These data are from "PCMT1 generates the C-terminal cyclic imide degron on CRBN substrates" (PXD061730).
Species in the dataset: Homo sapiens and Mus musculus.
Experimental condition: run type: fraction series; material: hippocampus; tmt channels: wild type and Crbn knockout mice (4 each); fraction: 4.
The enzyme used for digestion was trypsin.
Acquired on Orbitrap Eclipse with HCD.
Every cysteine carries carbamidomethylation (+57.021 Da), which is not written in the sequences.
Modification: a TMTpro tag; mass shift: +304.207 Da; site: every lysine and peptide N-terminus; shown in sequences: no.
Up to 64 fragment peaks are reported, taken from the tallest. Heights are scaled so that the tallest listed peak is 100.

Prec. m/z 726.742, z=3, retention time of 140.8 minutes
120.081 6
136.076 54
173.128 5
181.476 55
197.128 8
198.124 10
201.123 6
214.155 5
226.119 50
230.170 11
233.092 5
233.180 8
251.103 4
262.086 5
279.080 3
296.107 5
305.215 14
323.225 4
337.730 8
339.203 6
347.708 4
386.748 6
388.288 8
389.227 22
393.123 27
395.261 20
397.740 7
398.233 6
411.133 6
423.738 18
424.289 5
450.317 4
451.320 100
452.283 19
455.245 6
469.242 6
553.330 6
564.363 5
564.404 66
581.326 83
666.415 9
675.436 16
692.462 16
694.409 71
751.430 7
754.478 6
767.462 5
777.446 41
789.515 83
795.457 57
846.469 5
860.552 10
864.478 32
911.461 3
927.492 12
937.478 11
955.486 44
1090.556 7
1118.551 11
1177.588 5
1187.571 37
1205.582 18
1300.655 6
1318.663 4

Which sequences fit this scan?
FELTCYSLAPQIK [99%]

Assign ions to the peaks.
451.320 (y1) | 789.515 (y4) | 581.326 (b2) | 694.409 (b3) | 564.404 (y2) | 795.457 (b4) | 136.076 (imm Y) | 226.119 (internal PQ) | 955.486 (b5) | 777.446 (b4-H2O) | 1187.571 (b7-H2O) | 393.123 (internal CYS-H2O) | 395.261 (y4++) | 452.283 (b1) | 1205.582 (b7) | 692.462 (y3) | 675.436 (y3-NH3) | 305.215 (cleaved tag) | 927.492 (a5) | 1118.551 (b6) | 937.478 (b5-H2O) | 198.124 (internal PQ-CO) | 860.552 (y5) | 666.415 (a3) | 1090.556 (a6) | 386.748 (y4-NH3++) | 201.123 (internal SL) | 411.133 (internal CYS) | 120.081 (imm F) | 1300.655 (b8-H2O) | 553.330 (a2) | 339.203 (internal PQI) | 424.289 (a1) | 233.092 (internal YS-H2O) | 767.462 (a4) | 1177.588 (a7) | 262.086 (internal TC) | 173.128 (internal SL-CO) | 1318.663 (b8) | 251.103 (internal YS)

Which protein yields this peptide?
Argininosuccinate synthase (Ass1, P16460, Mus musculus), residues 128 to 140.

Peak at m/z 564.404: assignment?
Peak m/z 564.404 -> y2: the last 2 residues (IK), charge 1+.

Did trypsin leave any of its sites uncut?
No, none.